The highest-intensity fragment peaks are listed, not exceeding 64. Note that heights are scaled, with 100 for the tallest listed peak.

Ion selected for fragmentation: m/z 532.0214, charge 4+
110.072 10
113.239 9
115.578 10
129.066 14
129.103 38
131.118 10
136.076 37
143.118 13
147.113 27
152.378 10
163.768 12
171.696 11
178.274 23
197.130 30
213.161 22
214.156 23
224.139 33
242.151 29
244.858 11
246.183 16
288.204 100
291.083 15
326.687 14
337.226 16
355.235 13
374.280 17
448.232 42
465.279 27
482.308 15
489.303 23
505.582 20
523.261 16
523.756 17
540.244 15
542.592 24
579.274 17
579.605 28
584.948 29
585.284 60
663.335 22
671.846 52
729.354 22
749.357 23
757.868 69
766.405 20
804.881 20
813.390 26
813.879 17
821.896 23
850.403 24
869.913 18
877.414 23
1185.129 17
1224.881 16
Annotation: 147.113 y1+ +K, 246.183 y2+ +V, 374.280 y3+ +K, 489.303 y4+ +D, 326.687 y5++ +Y, 766.405 y6+ +N, 448.232 y7++ +E, 671.846 y10++ +YRQ, 729.354 y11++ +D, 757.868 y12++ +G, 505.582 y12+++, 821.896 y13++ +Q, 242.151 b2+ +QL, 355.235 b3+ +I, 129.103 y1-H2O+, 663.335 y10-NH3++, 749.357 y12-NH3++, 813.390 y13-NH3++, 877.414 y14-NH3++, 224.139 b2-H2O+, 337.226 b3-H2O+, 465.279 b4-H2O+, 214.156 a2+, 136.076 imm. Y
Best hit: QLIQQGDYRQENYDKVK
Estimated confidence: 99%
Close rivals: none
Mods: none; Elemental formula: C92H145N27O31; Precursor mass error: -1.6 ppm; From protein: Progesterone-induced-blocking factor 1 (PIBF1, Q8WXW3); Location: 252-268; Organism: Homo sapiens; Order taken from the database: Q1-L2, Y8-Q10

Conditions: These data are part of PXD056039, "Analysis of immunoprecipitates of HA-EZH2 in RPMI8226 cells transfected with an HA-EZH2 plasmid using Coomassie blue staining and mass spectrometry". Source species: Homo sapiens. Sample conditions: strain: RPMI8226; material: myeloma cell line immunoprecipitate; genotype: transfected with HA-EZH2 plasmid; treatment: anti-HA immunoprecipitation (bait HA-EZH2); extract: anti-HA immunoprecipitate, SDS-PAGE gel band, trypsin digest. Protein digestion was performed with trypsin. Tandem mass spectra were obtained on LTQ Orbitrap by means of HCD fragmentation.